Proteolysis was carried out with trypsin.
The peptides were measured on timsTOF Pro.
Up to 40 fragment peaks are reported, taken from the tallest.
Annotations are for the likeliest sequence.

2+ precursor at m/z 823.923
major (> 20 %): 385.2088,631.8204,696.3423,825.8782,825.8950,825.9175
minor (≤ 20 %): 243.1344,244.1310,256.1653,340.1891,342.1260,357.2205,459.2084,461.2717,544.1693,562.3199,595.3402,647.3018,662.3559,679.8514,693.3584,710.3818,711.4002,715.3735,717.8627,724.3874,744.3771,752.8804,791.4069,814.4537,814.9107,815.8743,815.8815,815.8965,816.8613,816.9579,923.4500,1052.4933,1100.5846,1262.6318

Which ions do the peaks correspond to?
| m/z | ion |
|---|---|
| 461.2717 | y(4)+ |
| 562.3199 | y(5)+ |
| 693.3584 | y(6)+ |
| 923.4500 | y(8)+ |
| 1052.4933 | y(9)+ |
| 1262.6318 | y(11)+ |
| 631.8204 | y(11)++ |
| 696.3423 | y(12)++ |
| 752.8804 | y(13)++ |
| 256.1653 | b(3)+ |
| 385.2088 | b(4)+ |
| 595.3402 | b(6)+ |
| 724.3874 | b(7)+ |
| 244.1310 | y(2)-NH3+ |
| 744.3771 | y(13)-NH3++ |
| 814.9107 | precursor-H2O++ |
| 243.1344 | int LE |
| 340.1891 | int LEP |

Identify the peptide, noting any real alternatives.
AALEPIETEMTSLNK, probability 99%

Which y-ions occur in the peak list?
y4, y5, y6, y8, y9, y11, y12 and y13.

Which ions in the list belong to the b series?
b3, b4, b6 and b7.